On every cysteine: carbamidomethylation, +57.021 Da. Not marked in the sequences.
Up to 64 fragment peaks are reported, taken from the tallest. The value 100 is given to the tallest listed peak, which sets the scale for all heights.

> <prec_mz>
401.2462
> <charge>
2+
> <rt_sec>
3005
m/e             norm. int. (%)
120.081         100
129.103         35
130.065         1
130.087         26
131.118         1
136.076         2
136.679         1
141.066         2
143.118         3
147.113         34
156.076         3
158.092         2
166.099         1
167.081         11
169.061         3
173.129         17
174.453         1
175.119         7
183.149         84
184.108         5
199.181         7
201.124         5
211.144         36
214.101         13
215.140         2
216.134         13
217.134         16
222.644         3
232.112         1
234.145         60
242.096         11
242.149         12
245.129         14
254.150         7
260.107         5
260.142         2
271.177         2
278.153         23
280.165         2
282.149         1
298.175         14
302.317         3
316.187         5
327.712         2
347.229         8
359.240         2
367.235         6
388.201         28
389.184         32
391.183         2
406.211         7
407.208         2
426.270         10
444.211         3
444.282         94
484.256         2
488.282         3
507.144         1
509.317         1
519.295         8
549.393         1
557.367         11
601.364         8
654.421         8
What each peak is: y1 (147.113), y2 (234.145), y3 (347.229), y4 (444.282), y4²⁺ (222.644), y5 (557.367), y6 (654.421), y6²⁺ (327.712), b2 (245.129), y1-H2O (129.103), y1-NH3 (130.087), y2-H2O (216.134), y4-H2O (426.270), a2 (217.134), IS-CO internal (173.129), PI-CO internal (183.149), IS internal (201.124), PI internal (211.144), PIS-H2O internal (280.165), PIS internal (298.175), Imm-F (120.081)
Possible peptides:
* FPIPISK: confident
Theoretical neutral mass: 800.4796 Da
Precursor mass error: -2.2 ppm
Explained intensity: 71%
Bonds covered: 6 of 6
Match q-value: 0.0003
Neutral mass: 800.478 Da

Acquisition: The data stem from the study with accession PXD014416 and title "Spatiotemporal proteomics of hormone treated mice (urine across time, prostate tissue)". The material is from Mus musculus. Conditions of this sample: material: prostate; treatment: untreated; time: 8 weeks. Protein digestion was performed with trypsin. Recorded with HCD fragmentation (instrument: Q Exactive).